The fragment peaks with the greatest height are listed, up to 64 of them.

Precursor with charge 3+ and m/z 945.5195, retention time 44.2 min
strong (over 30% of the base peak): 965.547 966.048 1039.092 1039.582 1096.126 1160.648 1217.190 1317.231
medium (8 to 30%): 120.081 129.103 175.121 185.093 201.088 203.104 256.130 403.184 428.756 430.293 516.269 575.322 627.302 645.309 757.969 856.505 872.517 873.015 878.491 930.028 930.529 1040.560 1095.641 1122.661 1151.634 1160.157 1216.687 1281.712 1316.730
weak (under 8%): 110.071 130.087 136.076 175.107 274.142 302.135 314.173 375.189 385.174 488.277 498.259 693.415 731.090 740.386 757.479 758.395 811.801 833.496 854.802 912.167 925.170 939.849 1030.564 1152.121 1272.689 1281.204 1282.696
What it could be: {"TTAELELFADTEKGVLFIPTLDVRR": "99%"}
Modifications: none | Chemical formula: C128H208N32O40 | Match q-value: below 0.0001 | Source protein: Hydantoinase/oxoprolinase family protein (DVU_2240, Q729V7) | Observed mass: 2833.537 Da | Order not shown by the fragments: T11-E12, G14-I18, P19-D22, V23-R24
Annotation: y17(2+) iso1 = 966.048; y18(2+) = 1039.092; y17(2+) = 965.547; y15(2+) iso1 = 873.015; y20(2+) = 1160.157; y19(2+) = 1095.641; b4 = 403.184; y16(2+) iso1 = 930.529; y15(2+) = 872.517; b3-H2O = 256.130; y7(2+) = 428.756; b2-H2O = 185.093; y7 = 856.505; b2 = 203.104; y21(2+) = 1216.687; b6 = 645.309; y16(2+) = 930.028; y20-NH3(2+) = 1151.634; b6-H2O = 627.302; y3 = 430.293; y23(2+) = 1316.730; y1 = 175.121; b5 = 516.269; F immonium = 120.081; b5-H2O = 498.259; a2 = 175.107; b7 = 758.395; internal AEL = 314.173; precursor-NH3(3+) = 939.849; b4-H2O = 385.174; y22(2+) = 1281.204; y13(2+) = 757.479; b3 = 274.142; internal TAE = 302.135; y18-NH3(2+) = 1030.564; a4 = 375.189; y22-NH3(2+) = 1272.689; y12(2+) = 693.415; a5 = 488.277; b7-H2O = 740.386

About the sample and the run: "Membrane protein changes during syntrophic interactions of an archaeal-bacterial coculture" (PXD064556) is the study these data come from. The study covers Nitratidesulfovibrio vulgaris str. Hildenborough and Methanococcus maripaludis S2. Sample details: material: whole cells; medium: CCMA medium, anaerobic, 37 °C; time: stationary phase. The proteins were cleaved with trypsin. Run on Orbitrap Exploris 480, fragmented with HCD.